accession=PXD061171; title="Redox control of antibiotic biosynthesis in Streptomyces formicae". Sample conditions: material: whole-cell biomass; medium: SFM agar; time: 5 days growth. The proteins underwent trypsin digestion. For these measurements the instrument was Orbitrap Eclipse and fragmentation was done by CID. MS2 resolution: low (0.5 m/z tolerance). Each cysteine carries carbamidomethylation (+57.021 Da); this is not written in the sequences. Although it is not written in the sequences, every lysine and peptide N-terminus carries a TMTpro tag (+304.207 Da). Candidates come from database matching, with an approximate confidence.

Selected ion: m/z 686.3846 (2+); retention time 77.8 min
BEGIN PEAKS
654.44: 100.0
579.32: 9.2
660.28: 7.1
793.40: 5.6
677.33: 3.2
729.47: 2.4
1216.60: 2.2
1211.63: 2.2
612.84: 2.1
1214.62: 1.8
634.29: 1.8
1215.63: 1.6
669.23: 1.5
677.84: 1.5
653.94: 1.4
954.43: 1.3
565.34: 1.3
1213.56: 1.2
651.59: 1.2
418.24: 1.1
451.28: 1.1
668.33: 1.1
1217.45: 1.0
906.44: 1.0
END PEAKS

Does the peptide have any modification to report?
Yes, list oxidation on M2.

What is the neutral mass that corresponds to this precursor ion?
From (m/z − 1.00728) × 2 we get 1370.755 Da.

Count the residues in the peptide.
It contains 9 residues.

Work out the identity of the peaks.
579.32  y5
418.24  b1
565.34  b2
793.40  b4
660.28  b3-H2O

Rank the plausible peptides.
LM[+15.9949]LDIAGYR
Match probability: 99%

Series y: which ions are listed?
y5.

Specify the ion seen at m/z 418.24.
The annotation at m/z 418.24 is b1, which stands for the first residue (L), charge 1+.

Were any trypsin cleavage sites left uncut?
Missed sites: 0.

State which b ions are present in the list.
b1, b2 and b4.